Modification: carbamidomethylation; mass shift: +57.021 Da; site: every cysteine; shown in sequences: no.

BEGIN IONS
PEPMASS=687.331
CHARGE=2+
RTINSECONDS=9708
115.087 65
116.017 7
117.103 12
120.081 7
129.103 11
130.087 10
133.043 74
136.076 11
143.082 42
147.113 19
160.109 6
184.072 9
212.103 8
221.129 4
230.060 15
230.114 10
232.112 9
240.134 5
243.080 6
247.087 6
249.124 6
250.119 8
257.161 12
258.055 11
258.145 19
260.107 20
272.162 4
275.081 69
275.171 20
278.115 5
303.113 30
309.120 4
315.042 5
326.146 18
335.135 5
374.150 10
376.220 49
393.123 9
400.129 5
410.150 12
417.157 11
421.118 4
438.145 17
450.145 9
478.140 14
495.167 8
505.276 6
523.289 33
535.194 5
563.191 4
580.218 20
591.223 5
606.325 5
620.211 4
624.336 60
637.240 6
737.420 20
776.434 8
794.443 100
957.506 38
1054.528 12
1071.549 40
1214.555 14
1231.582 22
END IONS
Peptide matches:
- (carb)-VCNYGLTFTQK (0.99)
PTMs: carbamylation on the N-terminus
Chemical formula: C60H92N16O19S
Monoisotopic mass: 1372.6445 Da
Share of listed intensity explained: 83%
Protein's organism: Homo sapiens
Residues the ladder does not order: none
Matched peaks: a_1 = 115.087 | imm. F = 120.081 | y_1-H2O = 129.103 | y_1-NH3 = 130.087 | imm. C(cam) = 133.043 | imm. Y = 136.076 | b_1 = 143.082 | y_1 = 147.113 | internal TQ-H2O = 212.103 | internal TF-CO = 221.129 | internal TQ = 230.114 | internal CN-CO = 247.087 | internal TF = 249.124 | internal NY-CO = 250.119 | y_2-H2O = 257.161 | y_2-NH3 = 258.145 | internal GLT = 272.162 | internal CN = 275.081 | y_2 = 275.171 | internal NY = 278.115 | b_2 = 303.113 | internal NYG = 335.135 | y_3 = 376.220 | b_3-NH3 = 400.129 | b_3 = 417.157 | internal CNY = 438.145 | internal CNYG = 495.167 | y_4-H2O = 505.276 | y_4 = 523.289 | b_4-NH3 = 563.191 | b_4 = 580.218 | y_5-H2O = 606.325 | b_5-NH3 = 620.211 | y_5 = 624.336 | b_5 = 637.240 | y_6 = 737.420 | y_7-H2O = 776.434 | y_7 = 794.443 | y_8 = 957.506 | y_9-NH3 = 1054.528 | y_9 = 1071.549 | y_10-NH3 = 1214.555 | y_10 = 1231.582

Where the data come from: The sample is from Homo sapiens. Experimental condition: strain: HEK293T; material: cells; method: Q Exactive, data-dependent MS/MS. The proteins underwent trypsin digestion. MS2 fragmentation method: HCD.